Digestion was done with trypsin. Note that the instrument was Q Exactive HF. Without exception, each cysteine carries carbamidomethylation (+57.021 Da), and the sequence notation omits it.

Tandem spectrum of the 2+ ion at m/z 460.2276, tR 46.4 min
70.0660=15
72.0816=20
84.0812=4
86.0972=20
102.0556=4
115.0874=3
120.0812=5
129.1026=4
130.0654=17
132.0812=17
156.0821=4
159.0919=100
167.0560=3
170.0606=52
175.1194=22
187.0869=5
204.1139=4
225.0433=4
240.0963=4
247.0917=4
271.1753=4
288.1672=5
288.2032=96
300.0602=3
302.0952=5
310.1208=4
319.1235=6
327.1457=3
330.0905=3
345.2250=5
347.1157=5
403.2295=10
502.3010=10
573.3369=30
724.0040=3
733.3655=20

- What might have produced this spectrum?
  WCAVDLR
Assignment confidence: 0.99

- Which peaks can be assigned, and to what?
  72.0816 is imm(V), 86.0972 is imm(L/I), 159.0919 is imm(W), 175.1194 is y1, 271.1753 is y2-NH3, 288.2032 is y2, 319.1235 is a2, 347.1157 is b2, 403.2295 is y3, 502.3010 is y4, 573.3369 is y5, 733.3655 is y6